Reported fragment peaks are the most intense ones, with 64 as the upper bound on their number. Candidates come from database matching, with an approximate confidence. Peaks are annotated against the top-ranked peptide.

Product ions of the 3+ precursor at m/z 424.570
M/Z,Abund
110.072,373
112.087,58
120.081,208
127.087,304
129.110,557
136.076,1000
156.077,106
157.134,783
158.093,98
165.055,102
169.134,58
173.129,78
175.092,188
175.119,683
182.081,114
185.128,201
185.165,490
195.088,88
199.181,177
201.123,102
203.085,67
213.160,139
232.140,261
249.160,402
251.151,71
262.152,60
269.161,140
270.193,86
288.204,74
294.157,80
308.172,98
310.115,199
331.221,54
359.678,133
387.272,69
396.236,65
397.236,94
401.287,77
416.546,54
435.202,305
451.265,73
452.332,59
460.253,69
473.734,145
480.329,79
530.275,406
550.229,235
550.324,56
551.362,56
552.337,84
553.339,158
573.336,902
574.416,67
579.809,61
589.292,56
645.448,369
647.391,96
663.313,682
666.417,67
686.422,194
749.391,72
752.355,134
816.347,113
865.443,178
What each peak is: y_1 +R (175.119) | y_2 +R (331.221) | y_5++ +EEE (359.678) | y_7++ +ID (473.734) | y_8++ +L (530.275) | y_9++ +V (579.809) | b_2 +LV (213.160) | y_1-NH3 (158.093) | y_6-NH3 (816.347) | a_2 (185.165) | imm R-NH3 (112.087)
Interpretation: LVLIDEEERR
Reliability: very strong, 99%
Mods: none; Calculated mass: 1270.6881 Da; Bond coverage: 6 of 9; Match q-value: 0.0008; Taxon: Homo sapiens; Neutral mass: 1270.688 Da; Order taken from the database: I4-D5

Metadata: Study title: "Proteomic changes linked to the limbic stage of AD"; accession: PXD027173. The sample derives from Homo sapiens. Experimental condition: material: brain tissue, entorhinal cortex; clinical group: Alzheimer's disease (Braak stage III-IV); extract: NAS-d3 chemical acetylation, unenriched peptides (global proteome and acetylome). The peptides come from proteins digested with trypsin. Spectra from Q Exactive HF, fragmentation method HCD.